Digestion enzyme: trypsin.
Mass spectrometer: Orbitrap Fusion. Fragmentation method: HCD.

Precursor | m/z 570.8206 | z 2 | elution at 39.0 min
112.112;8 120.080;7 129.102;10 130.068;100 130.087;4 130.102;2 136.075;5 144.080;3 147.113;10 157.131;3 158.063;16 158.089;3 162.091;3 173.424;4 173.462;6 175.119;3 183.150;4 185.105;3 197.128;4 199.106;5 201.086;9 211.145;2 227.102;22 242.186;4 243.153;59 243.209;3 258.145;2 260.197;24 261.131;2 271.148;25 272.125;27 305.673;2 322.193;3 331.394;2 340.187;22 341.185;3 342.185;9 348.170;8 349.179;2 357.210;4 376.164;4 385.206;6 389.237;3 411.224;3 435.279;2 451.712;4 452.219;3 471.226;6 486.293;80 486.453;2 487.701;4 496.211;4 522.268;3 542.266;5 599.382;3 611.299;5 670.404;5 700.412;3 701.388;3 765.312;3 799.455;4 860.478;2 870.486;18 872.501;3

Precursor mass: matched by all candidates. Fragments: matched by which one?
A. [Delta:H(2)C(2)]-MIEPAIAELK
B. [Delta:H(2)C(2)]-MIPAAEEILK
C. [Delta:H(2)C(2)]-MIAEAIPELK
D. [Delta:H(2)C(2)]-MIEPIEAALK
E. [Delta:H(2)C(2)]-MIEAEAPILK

C ([Delta:H(2)C(2)]-MIAEAIPELK).

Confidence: fairly high, 90%
Assignments:
y1-18 129.102
a1 130.068
y1-17 130.087
y1 147.113
b1 158.063
IP-28 internal 183.150
PE-28 internal 199.106
AE internal 201.086
IP internal 211.145
PE internal 227.102
y2-18 242.186
a2 243.153
y2 260.197
b2 271.148
AEA internal 272.125
IPE internal 340.187
b3 342.185
IAEA internal 385.206
y3 389.237
EAIP internal 411.224
b4 471.226
y4 486.293
b5 542.266
y5 599.382
y6 670.404
y7 799.455
y8 870.486